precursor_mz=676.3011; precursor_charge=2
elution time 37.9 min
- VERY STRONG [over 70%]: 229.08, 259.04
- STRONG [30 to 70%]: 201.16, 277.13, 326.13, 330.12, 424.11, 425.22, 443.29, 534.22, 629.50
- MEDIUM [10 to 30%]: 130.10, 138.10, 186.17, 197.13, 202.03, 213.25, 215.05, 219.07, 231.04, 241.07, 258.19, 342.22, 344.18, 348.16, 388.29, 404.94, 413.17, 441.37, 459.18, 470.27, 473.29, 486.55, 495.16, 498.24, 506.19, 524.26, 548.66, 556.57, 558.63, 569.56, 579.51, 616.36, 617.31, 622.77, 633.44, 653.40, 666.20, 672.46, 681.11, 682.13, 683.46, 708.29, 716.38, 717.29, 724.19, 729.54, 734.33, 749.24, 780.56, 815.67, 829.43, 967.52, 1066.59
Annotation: y2 +EE = 277.13; y3 +M(+15.99) = 424.11; y4 +A = 495.16; y6 +GE = 681.11; b2 +VE = 229.08; b3 +I = 342.22; b4 +T = 443.29; b6-H2O = 653.40; a2 = 201.16
Top candidate: VEITEVGEAM(+15.99)EE, very high
Mods: oxidation on M10 | Calculated mass: 1350.5861 Da | Cleavages seen: 7 of 11 | Protein: Proteasome subunit beta type-7-A (PBB1, O23710) | Residues: 262-273 | Protein's organism: Arabidopsis thaliana

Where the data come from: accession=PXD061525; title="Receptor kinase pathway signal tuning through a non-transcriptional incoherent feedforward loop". The sample under study is from Arabidopsis thaliana. Sample conditions: treatment: CLE45 peptide; material: roots; dose: 20 nM; time: 3 h treatment; extract: anti-GFP immunoprecipitate, gel lane 15-250 kDa. The digestion used trypsin. Mass spectrometer used: Orbitrap Fusion. MS2 resolution: low (0.5 m/z tolerance).